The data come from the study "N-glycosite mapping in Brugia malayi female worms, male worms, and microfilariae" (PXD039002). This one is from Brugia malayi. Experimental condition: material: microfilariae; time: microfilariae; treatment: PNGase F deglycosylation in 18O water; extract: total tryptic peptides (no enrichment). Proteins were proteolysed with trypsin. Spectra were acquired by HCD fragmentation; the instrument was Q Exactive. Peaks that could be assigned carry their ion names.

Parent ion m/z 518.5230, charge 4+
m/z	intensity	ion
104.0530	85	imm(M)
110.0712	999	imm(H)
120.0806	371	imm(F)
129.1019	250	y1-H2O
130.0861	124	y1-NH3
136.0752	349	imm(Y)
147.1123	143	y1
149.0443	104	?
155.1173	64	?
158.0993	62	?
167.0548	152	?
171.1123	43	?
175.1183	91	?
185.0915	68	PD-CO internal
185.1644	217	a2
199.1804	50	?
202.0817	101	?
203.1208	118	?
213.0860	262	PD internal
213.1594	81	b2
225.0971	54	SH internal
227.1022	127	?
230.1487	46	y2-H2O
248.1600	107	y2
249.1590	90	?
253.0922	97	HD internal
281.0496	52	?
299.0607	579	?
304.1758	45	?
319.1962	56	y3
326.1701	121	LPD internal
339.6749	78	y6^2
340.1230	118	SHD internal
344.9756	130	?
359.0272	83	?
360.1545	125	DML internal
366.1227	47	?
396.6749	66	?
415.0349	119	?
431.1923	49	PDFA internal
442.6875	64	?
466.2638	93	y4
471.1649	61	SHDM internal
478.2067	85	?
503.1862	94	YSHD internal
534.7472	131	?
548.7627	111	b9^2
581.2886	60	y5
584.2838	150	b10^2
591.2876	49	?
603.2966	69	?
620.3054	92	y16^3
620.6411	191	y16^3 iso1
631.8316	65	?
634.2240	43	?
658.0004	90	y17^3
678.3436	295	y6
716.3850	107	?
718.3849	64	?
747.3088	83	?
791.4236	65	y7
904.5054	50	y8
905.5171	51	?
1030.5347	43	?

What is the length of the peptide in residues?
18 amino acid residues.

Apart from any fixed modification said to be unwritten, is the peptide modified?
No, none to report.

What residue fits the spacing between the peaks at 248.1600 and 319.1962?
Between the peaks lies a gap of 71.0362, matching alanine (A), for which the residue mass is 71.0371.

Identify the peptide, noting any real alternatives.
VLYSHDMLHALLPDFATK (confident, 99%)

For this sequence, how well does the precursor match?
The mass error is +1.0 ppm, as the calculated m/z is 518.5225.

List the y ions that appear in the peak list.
y1, y2, y3, y4, y5, y6, y7, y8, y16 and y17.